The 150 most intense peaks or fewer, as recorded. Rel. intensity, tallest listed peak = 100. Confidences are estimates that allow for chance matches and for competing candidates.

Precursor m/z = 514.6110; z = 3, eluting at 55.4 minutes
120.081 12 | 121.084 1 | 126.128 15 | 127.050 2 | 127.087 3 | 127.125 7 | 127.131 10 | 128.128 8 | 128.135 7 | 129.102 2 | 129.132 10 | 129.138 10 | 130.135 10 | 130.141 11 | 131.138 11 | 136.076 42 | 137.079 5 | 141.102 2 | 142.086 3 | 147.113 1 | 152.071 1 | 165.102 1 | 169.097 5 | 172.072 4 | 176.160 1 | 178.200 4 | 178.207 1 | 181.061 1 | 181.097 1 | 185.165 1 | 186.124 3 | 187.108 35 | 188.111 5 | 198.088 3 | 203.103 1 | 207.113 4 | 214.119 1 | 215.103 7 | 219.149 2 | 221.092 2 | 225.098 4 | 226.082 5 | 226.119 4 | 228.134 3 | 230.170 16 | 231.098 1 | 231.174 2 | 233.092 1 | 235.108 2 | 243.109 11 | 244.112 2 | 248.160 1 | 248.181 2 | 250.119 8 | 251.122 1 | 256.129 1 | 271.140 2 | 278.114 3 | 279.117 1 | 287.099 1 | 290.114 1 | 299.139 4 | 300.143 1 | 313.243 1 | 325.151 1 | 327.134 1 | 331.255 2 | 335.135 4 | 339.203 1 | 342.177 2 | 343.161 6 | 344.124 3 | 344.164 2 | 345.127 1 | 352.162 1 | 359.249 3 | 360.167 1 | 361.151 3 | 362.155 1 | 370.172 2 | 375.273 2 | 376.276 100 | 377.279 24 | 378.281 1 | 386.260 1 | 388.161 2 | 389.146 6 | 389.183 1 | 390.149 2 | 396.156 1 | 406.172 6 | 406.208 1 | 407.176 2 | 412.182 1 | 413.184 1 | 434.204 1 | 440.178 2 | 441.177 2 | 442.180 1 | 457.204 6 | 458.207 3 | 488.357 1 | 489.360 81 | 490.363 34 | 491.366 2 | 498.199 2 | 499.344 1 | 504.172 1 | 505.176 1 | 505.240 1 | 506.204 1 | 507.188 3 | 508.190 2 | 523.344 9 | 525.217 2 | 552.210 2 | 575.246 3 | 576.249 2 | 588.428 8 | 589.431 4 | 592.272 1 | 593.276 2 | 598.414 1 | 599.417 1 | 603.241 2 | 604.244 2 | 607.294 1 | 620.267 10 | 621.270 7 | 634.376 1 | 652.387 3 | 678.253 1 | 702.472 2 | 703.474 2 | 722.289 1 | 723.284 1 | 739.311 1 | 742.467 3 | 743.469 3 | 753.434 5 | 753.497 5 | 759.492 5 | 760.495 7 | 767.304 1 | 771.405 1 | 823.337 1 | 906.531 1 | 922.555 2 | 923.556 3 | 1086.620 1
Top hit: DVQNYYGNVLK[TMT6plex]
Assignment confidence: 99%
Modifications: a TMT 6/10/11-plex tag on K11; Elemental formula: C67[13C]4H109N16[15N]O21; Calculated mass: 1540.8088 Da; Matched intensity: 76%; Organism: Mus musculus
Peak assignments: 376.28 y1, 489.36 y2, 136.08 immonium Y, 187.11 a2, 490.36 y2+i, 377.28 y1+i, 230.17 whole tag, 126.13 tag reporter, 130.14 tag reporter, 243.11 int(QN), 131.14 tag reporter, 127.13 tag reporter, 620.27 b5, 129.13 tag reporter, 129.14 tag reporter, 130.14 tag reporter, 128.13 tag reporter, 588.43 y3, 250.12 int(NY-28), 128.14 tag reporter, 215.10 b2, 127.13 tag reporter, 621.27 b5+i, 457.20 b4, 343.16 b3, 406.17 int(QNY), 759.49 y5, 188.11 a2+i, 137.08 immonium Y+i, 335.14 int(YGN), 172.07 int(GN), 589.43 y3+i, 299.14 int(YY-28), 278.11 int(NY), 742.47 y5-17, 359.25 y1-17, 186.12 int(NV-28), 228.13 int(VQ), 743.47 y5-17+i, 458.21 b4+i, 441.18 int(NYY), 221.09 int(YG), 603.24 b5-17, 244.11 int(QN)+i, 271.14 int(GNV), 702.47 y4, 344.16 b3+i, 440.18 b4-17, 491.37 y2+2i, 498.20 int(NYYG), 703.47 y4+i, 407.18 int(QNY)+i, 922.56 y6, 231.17 whole tag+i, 342.18 int(VQN), 325.15 b3-18, 592.27 a5, 434.20 int(YGNV), 327.13 int(YY), 251.12 int(NY-28)+i, 442.18 int(NYY)+i, 300.14 int(YY-28)+i, 505.24 int(VQNY), 378.28 y1+2i, 279.12 int(NY)+i, 214.12 int(NV)

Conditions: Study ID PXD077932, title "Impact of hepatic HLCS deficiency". This sample is of Mus musculus origin. Experimental condition: run type: fraction series; material: liver; genotype: Hlcs floxed; time: 24 h fasted; tmt mix: eGFP-injected control and iCre-injected Hlcs liver knockout; fraction: 16. Protease for the digest: trypsin. The peptide ions were fragmented by HCD; the mass spectrometer was Orbitrap Fusion Lumos.